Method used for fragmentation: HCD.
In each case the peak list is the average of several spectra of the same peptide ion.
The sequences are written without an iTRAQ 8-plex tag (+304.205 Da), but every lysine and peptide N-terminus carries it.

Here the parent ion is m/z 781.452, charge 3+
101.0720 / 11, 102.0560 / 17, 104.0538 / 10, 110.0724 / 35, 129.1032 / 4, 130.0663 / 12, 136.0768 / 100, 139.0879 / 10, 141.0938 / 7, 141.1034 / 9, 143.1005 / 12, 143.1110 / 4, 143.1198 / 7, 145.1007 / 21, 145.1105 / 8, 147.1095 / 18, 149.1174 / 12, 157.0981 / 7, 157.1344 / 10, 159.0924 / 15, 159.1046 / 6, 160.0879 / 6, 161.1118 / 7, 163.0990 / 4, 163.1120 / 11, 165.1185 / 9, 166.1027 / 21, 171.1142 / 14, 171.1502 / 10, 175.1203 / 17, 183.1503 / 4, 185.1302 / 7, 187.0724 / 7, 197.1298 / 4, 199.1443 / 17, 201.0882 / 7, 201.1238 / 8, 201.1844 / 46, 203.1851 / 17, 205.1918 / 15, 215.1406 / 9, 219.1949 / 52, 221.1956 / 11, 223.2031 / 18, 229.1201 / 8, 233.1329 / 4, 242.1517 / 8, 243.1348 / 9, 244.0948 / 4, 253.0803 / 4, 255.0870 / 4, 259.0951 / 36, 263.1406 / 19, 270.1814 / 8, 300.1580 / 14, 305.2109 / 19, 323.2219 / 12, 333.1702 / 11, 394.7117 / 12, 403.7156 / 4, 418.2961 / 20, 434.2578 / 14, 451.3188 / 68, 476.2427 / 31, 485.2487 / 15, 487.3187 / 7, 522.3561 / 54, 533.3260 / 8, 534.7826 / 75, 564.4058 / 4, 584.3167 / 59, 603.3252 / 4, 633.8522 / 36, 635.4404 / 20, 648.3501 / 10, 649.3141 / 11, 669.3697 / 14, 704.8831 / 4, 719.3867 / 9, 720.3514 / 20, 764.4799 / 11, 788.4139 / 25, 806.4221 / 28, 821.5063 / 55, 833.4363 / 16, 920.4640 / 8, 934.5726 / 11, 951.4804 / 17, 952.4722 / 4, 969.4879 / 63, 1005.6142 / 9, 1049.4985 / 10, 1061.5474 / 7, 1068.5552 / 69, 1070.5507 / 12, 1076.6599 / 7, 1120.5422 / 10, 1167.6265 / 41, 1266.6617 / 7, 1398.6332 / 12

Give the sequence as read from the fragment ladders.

Converting the precursor at m/z 781.452 (3+) to neutral mass gives 2341.334 Da.

In the y series, reading runs from the C-terminus and begins at water plus a proton (19.018):
y1 451.3188: +432.3010 = K(+304.21)
y2 522.3561: +71.0373 = A
y3 635.4404: +113.0843 = L/I
y4 764.4799: +129.0395 = E
y5 821.5063: +57.0264 = G
y6 934.5726: +113.0663 = L/I
y7 1005.6142: +71.0416 = A
y8 1076.6599: +71.0457 = A
From the end of the y ladder to the whole peptide (MH+): 1265.68 = a gap that this step does not resolve

b ladder, starting at 1.007 for a proton, read from the N-terminus:
b1 434.2578: +433.2505 = E with the terminal +304.21
b2 533.3260: +99.0682 = V
b3 648.3501: +115.0241 = D
b4 719.3867: +71.0366 = A
b5 806.4221: +87.0354 = S
b6 969.4879: +163.0658 = Y
b7 1068.5552: +99.0673 = V
b8 1167.6265: +99.0713 = V

Given the precursor mass, the b ion at 1167.6265 and the y ion at 1076.6599 break bonds that are 99.06 apart: V

Match = EVDASYVVVAALGELAK, mass (calc.) = 2341.335 Da. Caveat: nothing in these steps tells L from I.

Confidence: 0.99
Ion assignments: 451.3188 is y1, 522.3561 is y2, 635.4404 is y3, 764.4799 is y4, 821.5063 is y5, 934.5726 is y6, 1005.6142 is y7, 1076.6599 is y8, 434.2578 is b1, 533.3260 is b2, 648.3501 is b3, 719.3867 is b4, 806.4221 is b5, 969.4879 is b6, 1068.5552 is b7, 1167.6265 is b8, 788.4139 is b5-H2O, 951.4804 is b6-H2O, 242.1517 is int(VAA), 270.1814 is int(VVA), 300.1580 is int(LGE), 102.0560 is imm E, 136.0768 is imm Y, 305.2109 is intact tag, 952.4722 is b6-H2O isotope